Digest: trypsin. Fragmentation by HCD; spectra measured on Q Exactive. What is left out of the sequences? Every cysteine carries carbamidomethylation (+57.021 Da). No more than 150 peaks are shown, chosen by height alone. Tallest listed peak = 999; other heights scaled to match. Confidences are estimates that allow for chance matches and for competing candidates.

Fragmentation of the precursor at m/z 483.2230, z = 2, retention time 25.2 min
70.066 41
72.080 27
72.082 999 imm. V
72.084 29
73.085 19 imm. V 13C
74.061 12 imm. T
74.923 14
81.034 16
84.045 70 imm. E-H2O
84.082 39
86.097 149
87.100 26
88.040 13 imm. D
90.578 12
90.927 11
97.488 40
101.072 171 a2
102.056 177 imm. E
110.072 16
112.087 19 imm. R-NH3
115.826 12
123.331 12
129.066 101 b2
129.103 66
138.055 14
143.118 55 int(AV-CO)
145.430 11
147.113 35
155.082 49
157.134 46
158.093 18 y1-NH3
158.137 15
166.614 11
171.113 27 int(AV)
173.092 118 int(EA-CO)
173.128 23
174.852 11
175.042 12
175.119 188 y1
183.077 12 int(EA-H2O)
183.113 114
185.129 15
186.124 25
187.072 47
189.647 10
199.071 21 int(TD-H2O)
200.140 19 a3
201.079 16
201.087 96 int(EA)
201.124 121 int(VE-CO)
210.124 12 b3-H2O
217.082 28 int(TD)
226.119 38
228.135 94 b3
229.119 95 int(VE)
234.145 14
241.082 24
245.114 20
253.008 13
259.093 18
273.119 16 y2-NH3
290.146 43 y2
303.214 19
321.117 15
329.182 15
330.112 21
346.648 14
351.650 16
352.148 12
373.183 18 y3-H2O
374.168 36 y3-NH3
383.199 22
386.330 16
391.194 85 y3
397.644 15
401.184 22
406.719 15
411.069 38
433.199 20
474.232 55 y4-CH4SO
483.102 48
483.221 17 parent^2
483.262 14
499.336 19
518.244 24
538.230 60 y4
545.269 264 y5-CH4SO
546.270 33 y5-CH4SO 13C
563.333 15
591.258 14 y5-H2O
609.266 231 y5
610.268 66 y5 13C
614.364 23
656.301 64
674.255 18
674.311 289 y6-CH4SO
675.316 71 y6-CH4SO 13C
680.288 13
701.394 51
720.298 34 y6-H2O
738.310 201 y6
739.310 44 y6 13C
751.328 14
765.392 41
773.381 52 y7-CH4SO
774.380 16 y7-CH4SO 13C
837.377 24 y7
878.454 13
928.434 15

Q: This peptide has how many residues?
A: The peptide has 9 residues.

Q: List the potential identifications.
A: GAVEAM[Oxidation]TDR (prob. 99%)

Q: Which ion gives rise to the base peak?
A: Identity of m/z 72.082: imm. V - the immonium ion of valine.

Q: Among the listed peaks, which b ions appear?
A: b2 and b3.